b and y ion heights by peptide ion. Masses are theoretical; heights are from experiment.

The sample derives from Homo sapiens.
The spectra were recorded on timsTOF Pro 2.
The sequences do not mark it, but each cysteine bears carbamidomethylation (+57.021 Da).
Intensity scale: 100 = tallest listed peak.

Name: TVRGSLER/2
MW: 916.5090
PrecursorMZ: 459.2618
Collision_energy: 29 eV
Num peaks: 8
357.2245 38 b3
417.2456 28 y3
501.2780 40 b5
504.2776 38 y4
561.2991 100 y5
614.3621 41 b6
717.4002 6 y6
743.4046 7 b7

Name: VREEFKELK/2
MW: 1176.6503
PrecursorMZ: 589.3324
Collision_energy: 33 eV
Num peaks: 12
260.1969 92 y2
385.2194 30 b3
389.2395 31 y3
514.2620 81 b4
517.3344 22 y4
661.3304 71 b5
664.4028 5 y5
789.4254 71 b6
793.4454 11 y6
918.4680 100 b7
922.4880 5 y7
1031.5520 75 b8

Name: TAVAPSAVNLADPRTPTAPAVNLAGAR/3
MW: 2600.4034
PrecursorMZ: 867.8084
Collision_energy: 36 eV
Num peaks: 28
272.1605 72 b3
343.1976 64 b4
434.7536 56 y9++
440.2504 38 b5
527.2824 27 b6
569.3224 44 y12++
598.3195 83 b7
697.3879 72 b8
732.8939 52 b15++
746.4232 86 y15++
803.9366 31 y16++
811.4308 31 b9
839.4552 10 y17++
867.4626 52 b18++
868.4999 31 y9
895.9972 45 y18++
924.5149 37 b10
939.5370 8 y10
953.0187 42 y19++
995.5520 26 b11
1002.5529 70 y20++
1038.0714 46 y21++
1081.5874 44 y22++
1110.5790 35 b12
1130.1139 100 y23++
1165.6324 51 y24++
1215.1666 44 y25++
1491.8390 16 y15

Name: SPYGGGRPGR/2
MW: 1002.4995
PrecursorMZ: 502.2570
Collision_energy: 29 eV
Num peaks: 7
329.1932 45 y3
348.1554 96 b3
485.2943 100 y4
656.3587 21 y7
675.3209 47 b7
819.4220 43 y8
829.3951 49 b9

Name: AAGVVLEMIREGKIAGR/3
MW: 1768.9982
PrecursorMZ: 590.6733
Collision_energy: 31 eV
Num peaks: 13
299.1714 28 b4
301.1927 45 y6++
398.2398 31 b5
416.2616 74 y4
443.7645 52 y8++
544.3566 10 y5
630.3481 87 y11++
686.8901 30 y12++
730.4206 44 y7
736.4243 100 y13++
785.9585 26 y14++
814.4692 45 y15++
849.9878 42 y16++

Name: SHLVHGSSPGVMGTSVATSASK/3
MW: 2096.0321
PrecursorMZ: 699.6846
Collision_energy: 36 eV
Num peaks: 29
225.0982 42 b2
287.6584 45 b5++
316.1692 48 b6++
338.1823 21 b3
359.6852 45 b7++
392.2140 25 y4
403.2012 46 b8++
437.2507 52 b4
451.7276 25 b9++
480.2383 68 b10++
493.2617 39 y5
529.7725 61 b11++
564.2988 40 y6
574.3096 40 b5
595.2928 21 b12++
598.3030 37 y13++
623.8035 41 b13++
631.3311 23 b6
663.3672 22 y7
718.3631 36 b7
750.3992 43 y8
805.3951 25 b8
851.4469 58 y9
908.4683 42 y10
959.4694 81 b10
1039.5088 27 y11
1058.5377 100 b11
1138.5773 52 y12
1189.5782 22 b12